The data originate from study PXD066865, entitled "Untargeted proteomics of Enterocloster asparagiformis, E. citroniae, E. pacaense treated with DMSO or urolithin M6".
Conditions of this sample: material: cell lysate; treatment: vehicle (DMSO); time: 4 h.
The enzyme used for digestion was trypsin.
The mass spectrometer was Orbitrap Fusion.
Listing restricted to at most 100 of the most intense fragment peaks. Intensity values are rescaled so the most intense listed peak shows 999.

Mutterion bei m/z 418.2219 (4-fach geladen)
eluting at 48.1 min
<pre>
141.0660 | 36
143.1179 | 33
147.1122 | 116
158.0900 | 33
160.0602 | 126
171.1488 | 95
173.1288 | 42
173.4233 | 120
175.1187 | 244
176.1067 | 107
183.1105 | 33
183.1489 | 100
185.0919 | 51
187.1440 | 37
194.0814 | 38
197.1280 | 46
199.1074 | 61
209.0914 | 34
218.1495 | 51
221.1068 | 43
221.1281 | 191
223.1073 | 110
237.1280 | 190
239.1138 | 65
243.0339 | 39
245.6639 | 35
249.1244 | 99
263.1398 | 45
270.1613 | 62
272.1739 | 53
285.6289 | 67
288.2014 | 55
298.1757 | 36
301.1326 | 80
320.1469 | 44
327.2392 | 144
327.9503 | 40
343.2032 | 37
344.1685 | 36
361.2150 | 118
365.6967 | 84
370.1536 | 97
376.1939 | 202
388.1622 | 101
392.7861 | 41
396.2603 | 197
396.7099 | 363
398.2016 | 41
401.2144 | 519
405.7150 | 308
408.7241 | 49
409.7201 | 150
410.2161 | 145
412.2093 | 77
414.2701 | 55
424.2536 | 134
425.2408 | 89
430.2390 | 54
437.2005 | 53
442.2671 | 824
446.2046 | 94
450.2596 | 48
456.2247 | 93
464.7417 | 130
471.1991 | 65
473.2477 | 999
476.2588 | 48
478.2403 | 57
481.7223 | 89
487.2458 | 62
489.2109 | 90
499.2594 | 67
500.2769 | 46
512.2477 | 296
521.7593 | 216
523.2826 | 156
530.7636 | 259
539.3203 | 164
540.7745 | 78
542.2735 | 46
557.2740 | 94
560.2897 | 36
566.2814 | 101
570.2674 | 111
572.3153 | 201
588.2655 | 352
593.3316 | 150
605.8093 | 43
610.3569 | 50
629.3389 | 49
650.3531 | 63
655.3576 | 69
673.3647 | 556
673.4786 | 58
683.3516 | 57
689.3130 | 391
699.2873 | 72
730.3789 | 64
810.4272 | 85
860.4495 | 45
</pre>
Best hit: KVVDPASYHTVPSNR
Assignment confidence: 0.99
Modifications: none | Formula: C73H116N22O23 | Monoisotopic mass: 1668.8584 Da | Share of listed intensity explained: 54% | Cleavages seen: 11 of 14 | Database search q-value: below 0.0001 | From protein: Ion transporter superfamily protein YfcC (ABID13_002829, A0A3E2VS80) | Residues: 47-61 | Neutral mass: 1668.858 Da
Peak identities: 158.0900 y1-NH3; 175.1187 y1; 185.0919 internal PS; 197.1280 internal VP; 237.1280 y4 2+; 239.1138 internal HT; 270.1613 b5 2+; 298.1757 internal TVP; 301.1326 internal YH; 327.2392 b3; 370.1536 internal SYH-H2O; 376.1939 y3; 388.1622 internal SYH; 396.7099 y7-H2O 2+; 398.2016 internal VPSN; 405.7150 y7 2+; 414.2701 a4; 424.2536 b4-H2O; 425.2408 b4-NH3; 442.2671 b4; 456.2247 y4-NH3; 473.2477 y4; 478.2403 y8-H2O 2+; 487.2458 y8 2+; 489.2109 internal SYHT; 499.2594 b9 2+; 521.7593 y9-H2O 2+; 530.7636 y9 2+; 539.3203 b5; 540.7745 b10-H2O 2+; 557.2740 y10-H2O 2+; 566.2814 y10 2+; 572.3153 y5; 593.3316 b6-NH3; 610.3569 b6; 655.3576 y6-H2O; 673.3647 y6; 810.4272 y7; 860.4495 b8